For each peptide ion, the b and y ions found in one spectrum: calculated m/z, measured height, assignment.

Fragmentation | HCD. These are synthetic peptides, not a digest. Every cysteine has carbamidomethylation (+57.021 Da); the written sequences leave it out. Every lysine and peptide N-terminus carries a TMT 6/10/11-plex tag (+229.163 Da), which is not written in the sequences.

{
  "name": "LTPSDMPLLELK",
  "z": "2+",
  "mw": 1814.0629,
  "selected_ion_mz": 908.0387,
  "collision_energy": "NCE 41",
  "mz": [343.2543, 743.4137, 444.3019, 376.2757, 489.3598, 618.4024, 941.6233, 874.4542, 731.4865, 1072.6638, 1084.5909, 1371.7755, 628.3867, 844.5705, 971.5070, 1197.6750, 1326.7177, 1274.7228, 1187.6907, 1472.8232],
  "y": [100.0, 66.0, 63.0, 54.0, 43.0, 24.0, 24.0, 18.0, 17.0, 9.0, 7.0, 6.0, 5.0, 4.0, 4.0, 3.0, 3.0, 2.0, 1.0, 1.0],
  "assignment": ["b1", "b5", "b2", "y1", "y2", "y3", "y6", "b6", "y4", "y7", "b8", "y10", "b4", "y5", "b7", "b9", "b10", "y9", "y8", "y11"]
}

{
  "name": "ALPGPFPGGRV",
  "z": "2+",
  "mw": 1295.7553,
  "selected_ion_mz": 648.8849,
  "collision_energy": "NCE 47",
  "mz": [301.2073, 414.2914, 568.3656, 485.2831, 883.4785, 786.4257, 511.3441, 729.4042, 274.1874, 331.2088, 388.2303, 632.3515, 812.4868],
  "y": [100.0, 32.0, 19.0, 9.0, 7.0, 3.0, 2.0, 2.0, 1.0, 1.0, 1.0, 1.0, 1.0],
  "assignment": ["b1", "b2", "b4", "y5", "y9", "y8", "b3", "y7", "y2", "y3", "y4", "y6", "b6"]
}

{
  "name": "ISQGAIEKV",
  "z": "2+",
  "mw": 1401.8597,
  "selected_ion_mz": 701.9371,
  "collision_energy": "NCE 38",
  "mz": [343.2543, 1060.6200, 475.3441, 686.4034, 604.3867, 430.2863, 643.3976, 845.5294, 558.3448, 928.5301, 615.3663, 717.4708, 799.4875, 973.5880, 788.5079],
  "y": [100.0, 53.0, 40.0, 31.0, 28.0, 24.0, 23.0, 23.0, 22.0, 21.0, 19.0, 19.0, 18.0, 9.0, 7.0],
  "assignment": ["b1", "y8", "y2", "b5", "y3", "b2", "b8(2+)", "y6", "b3", "b7", "b4", "y4", "b6", "y7", "y5"]
}

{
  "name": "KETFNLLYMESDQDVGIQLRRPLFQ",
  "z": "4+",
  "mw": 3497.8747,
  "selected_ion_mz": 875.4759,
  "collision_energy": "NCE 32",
  "mz": [652.9026, 596.3605, 663.9039, 1098.0493, 539.8185, 734.4342, 785.4467, 1016.5176, 886.4761, 864.4758, 950.9974, 1154.5913, 1087.0480, 965.5052, 799.9545, 147.0764, 482.7970, 409.2628, 358.7390, 721.4174, 1191.7137, 842.9601, 907.9918, 1078.6298, 1211.1334, 660.3828, 1304.7979, 294.1448, 294.2177, 614.3697, 1165.0929, 1268.1549, 1341.6891, 504.2816],
  "y": [100.0, 91.0, 82.0, 59.0, 58.0, 42.0, 42.0, 39.0, 31.0, 30.0, 21.0, 21.0, 18.0, 15.0, 13.0, 12.0, 10.0, 9.0, 8.0, 6.0, 6.0, 5.0, 5.0, 5.0, 5.0, 4.0, 4.0, 3.0, 3.0, 3.0, 3.0, 3.0, 3.0, 2.0],
  "assignment": ["b7(2+)", "b6(2+)", "y11(2+)", "y18(2+)", "b5(2+)", "b8(2+)", "y13(2+)", "y17(2+)", "y15(2+)", "b10(2+)", "y16(2+)", "y19(2+)", "b14(2+)", "b12(2+)", "b9(2+)", "y1", "b4(2+)", "b3(2+)", "b2(2+)", "y12(2+)", "b6", "y14(2+)", "b11(2+)", "b5", "y20(2+)", "y5", "b7", "y2", "b1(2+)", "y10(2+)", "b16(2+)", "y21(2+)", "y22(2+)", "y4"]
}

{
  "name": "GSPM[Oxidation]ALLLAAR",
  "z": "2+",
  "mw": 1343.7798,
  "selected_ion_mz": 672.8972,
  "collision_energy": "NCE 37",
  "mz": [175.1190, 374.2237, 287.1917, 802.4330, 689.3490, 727.4825, 915.5171, 543.3613, 430.2773, 317.1932, 656.4454, 246.1561, 1170.6754, 618.3119, 971.5707, 1028.6012, 1099.6383, 486.2890, 1058.6027],
  "y": [100.0, 73.0, 33.0, 26.0, 25.0, 25.0, 16.0, 15.0, 14.0, 12.0, 10.0, 9.0, 8.0, 6.0, 6.0, 6.0, 4.0, 3.0, 3.0],
  "assignment": ["y1", "b2", "b1", "b6", "b5", "y7", "b7", "y5", "y4", "y3", "y6", "y2", "b10", "b4", "y9", "b8", "b9", "y9(2+)", "y10"]
}